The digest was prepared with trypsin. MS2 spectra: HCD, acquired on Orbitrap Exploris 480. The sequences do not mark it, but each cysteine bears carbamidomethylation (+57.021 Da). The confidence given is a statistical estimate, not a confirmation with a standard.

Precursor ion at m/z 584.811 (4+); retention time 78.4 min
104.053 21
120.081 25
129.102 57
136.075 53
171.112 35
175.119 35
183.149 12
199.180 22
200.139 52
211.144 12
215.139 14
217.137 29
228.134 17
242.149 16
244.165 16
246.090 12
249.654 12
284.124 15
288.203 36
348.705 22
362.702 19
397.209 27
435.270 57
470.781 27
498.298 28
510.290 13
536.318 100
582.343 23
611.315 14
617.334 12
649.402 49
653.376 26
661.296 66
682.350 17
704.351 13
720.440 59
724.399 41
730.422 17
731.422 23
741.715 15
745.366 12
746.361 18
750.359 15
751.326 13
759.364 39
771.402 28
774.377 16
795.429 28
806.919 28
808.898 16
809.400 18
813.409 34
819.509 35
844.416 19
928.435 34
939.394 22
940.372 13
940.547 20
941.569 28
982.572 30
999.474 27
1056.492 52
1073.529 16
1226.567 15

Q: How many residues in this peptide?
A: 20 residues in total.

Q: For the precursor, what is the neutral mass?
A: A neutral mass of 2335.215 Da follows from (m/z − 1.00728) × 4.

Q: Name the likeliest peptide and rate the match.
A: ILRDPEASDNDKYVALTFLR, 0.99

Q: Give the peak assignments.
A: 120.081 -> immonium F; 136.075 -> immonium Y; 175.119 -> y_1; 199.180 -> a_2; 215.139 -> internal LT; 249.654 -> b_4++; 288.203 -> y_2; 362.702 -> b_6++; 435.270 -> y_3; 498.298 -> b_4; 536.318 -> y_4; 649.402 -> y_5; 720.440 -> y_6; 724.399 -> b_6; 741.715 -> y_19+++; 750.359 -> b_13-H2O++; 759.364 -> b_13++; 771.402 -> y_13++; 795.429 -> b_7; 806.919 -> y_14++; 808.898 -> b_14++; 809.400 -> b_14++ M+1; 819.509 -> y_7; 844.416 -> b_15++; 982.572 -> y_8; 1226.567 -> b_11
Probably co-isolated: LGADCAFFIR, charge 2, m/z 585.29; its peaks: 171.112 -> b_2; 242.149 -> b_3; 582.343 -> y_4; 653.376 -> y_5; 813.409 -> y_6; 928.435 -> y_7; 999.474 -> y_8; 1056.492 -> y_9